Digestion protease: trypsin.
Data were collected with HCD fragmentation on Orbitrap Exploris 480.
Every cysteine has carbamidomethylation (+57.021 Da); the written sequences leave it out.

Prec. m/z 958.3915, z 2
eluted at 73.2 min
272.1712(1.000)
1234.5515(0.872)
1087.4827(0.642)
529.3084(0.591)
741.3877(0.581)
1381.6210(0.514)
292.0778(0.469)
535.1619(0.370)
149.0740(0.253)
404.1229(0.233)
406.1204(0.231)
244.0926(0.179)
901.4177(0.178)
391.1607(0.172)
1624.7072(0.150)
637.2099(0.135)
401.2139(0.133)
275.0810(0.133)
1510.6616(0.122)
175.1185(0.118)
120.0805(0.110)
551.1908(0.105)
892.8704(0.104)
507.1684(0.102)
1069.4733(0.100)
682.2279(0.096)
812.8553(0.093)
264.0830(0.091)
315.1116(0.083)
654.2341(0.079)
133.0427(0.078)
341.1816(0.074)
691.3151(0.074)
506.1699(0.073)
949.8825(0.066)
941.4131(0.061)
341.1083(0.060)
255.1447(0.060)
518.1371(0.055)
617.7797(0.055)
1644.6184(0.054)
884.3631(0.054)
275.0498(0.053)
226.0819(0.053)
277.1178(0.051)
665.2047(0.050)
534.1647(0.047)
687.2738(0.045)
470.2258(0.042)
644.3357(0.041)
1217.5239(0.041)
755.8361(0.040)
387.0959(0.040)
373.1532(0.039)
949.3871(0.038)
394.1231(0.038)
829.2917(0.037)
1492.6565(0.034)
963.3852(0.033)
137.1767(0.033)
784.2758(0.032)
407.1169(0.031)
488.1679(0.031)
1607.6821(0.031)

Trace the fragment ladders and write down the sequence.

The precursor at m/z 958.3915, charge 2+, has a neutral mass of 1914.768 Da.

Stepping through the y ions from the C-terminus, beginning from water plus a proton (19.018):
y1 175.1185: +156.1007 = R
y2 272.1712: +97.0527 = P
y3 401.2139: +129.0427 = E
y4 529.3084: +128.0945 = K
y5 644.3357: +115.0273 = D
y6 741.3877: +97.0520 = P
y7 901.4177: +160.0300 = C(+57.02)
y? 1087.4827: +186.0650 = a gap that may be W, or A + D, or E + G (this step gives no order)
y? 1234.5515: +147.0688 = F
y? 1381.6210: +147.0695 = F
y? 1510.6616: +129.0406 = E
y? 1624.7072: +114.0456 = N
Difference between MH+ and the last y ion: 291.07 = a gap that may be C(+57.02) + M (this step gives no order)

With a proton (1.007) as the starting point, the b ladder from the N-terminus reads:
b2 292.0778: +291.0705 = a gap that may be C(+57.02) + M (this step gives no order)
b3 406.1204: +114.0426 = N
b4 535.1619: +129.0415 = E
b5 682.2279: +147.0660 = F
b6 829.2917: +147.0638 = F
b? 1644.6184: +815.3267 = a gap, not read here
From: last b ion; to: whole peptide (MH+ - H2O); difference: 253.15 = a gap that may be P + R (this step gives no order)

Sequence with mass gaps: [291.0705 Da]NEFF[186.0650 Da]CPDKEPR.

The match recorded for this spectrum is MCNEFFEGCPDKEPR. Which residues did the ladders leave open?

- MC(+57.02): calculated 291.071, observed 291.0705
- EG: calculated 186.064, observed 186.0650
The peptide's calculated mass is 1914.770 Da.

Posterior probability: 0.99
Peaks accounted for:
ion	m/z
y1 +R	175.1185
y2 +P	272.1712
y3 +E	401.2139
y4 +K	529.3084
y5 +D	644.3357
y6 +P	741.3877
y7 +C	901.4177
y9 +EG	1087.4827
y10 +F	1234.5515
y10^2+	617.7797
y11 +F	1381.6210
y11^2+	691.3151
y12 +E	1510.6616
y12^2+	755.8361
y13 +N	1624.7072
y13^2+	812.8553
y14^2+ +C	892.8704
b2 +MC	292.0778
b3 +N	406.1204
b4 +E	535.1619
b5 +F	682.2279
b6 +F	829.2917
b13	1644.6184
y2-17	255.1447
y8-17	941.4131
y9-18	1069.4733
y10-17	1217.5239
y12-18	1492.6565
y13-17	1607.6821
y14-17^2+	884.3631
b4-17	518.1371
b5-17	665.2047
a2	264.0830
a4	507.1684
a5	654.2341
precursor-18^2+	949.3871
precursor-17^2+	949.8825
internal NE-18	226.0819
internal NE	244.0926
internal CN	275.0810
internal EF	277.1178
internal GCP	315.1116
internal PDK	341.1816
internal NEF-18	373.1532
internal NEF	391.1607
internal CNE	404.1229
internal PDKE	470.2258
internal CNEF	551.1908
imm F	120.0805
imm C(cam)	133.0427